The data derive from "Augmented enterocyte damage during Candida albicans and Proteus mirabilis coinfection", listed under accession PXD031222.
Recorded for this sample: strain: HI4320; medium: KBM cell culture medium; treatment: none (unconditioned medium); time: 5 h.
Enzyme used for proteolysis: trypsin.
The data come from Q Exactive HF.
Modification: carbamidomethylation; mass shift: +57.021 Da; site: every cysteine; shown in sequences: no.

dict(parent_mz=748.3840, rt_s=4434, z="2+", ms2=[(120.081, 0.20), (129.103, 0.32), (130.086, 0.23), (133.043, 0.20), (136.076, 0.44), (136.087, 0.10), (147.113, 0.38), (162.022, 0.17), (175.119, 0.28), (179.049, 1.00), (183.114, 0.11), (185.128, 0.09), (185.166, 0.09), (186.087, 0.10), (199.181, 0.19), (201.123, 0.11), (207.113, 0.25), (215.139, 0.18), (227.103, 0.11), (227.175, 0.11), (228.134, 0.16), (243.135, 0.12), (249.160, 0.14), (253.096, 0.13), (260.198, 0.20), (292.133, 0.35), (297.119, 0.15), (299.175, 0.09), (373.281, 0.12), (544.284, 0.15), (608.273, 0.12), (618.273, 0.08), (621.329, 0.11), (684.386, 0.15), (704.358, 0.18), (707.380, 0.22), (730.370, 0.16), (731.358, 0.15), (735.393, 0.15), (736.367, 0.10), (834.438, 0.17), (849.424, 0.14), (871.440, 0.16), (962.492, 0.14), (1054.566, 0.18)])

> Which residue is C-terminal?
Cysteine (C)

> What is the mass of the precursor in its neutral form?
Evaluating 2 × (m/z − 1.00728) gives 1494.753 Da.

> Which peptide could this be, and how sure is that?
- IIEQHNVQLELC [99%]

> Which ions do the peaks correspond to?
179.05 is y1 | 292.13 is y2 | 227.18 is b2 | 621.33 is b5 | 735.39 is b6 | 834.44 is b7 | 962.49 is b8 | 199.18 is a2 | 707.38 is a6 | 133.04 is imm C(cam)

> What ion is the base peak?
Assignment for m/z 179.049: y1, i.e. the last residue (C), charge 1+.

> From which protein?
Glycerol-3-phosphate regulon repressor (glpR, B4EZN1, Proteus mirabilis), residues 241 to 252.

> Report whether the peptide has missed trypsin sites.
No missed cleavages.

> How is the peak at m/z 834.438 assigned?
The ion at m/z 834.438 is b7, corresponding to the first 7 residues (IIEQHNV), charge 1+.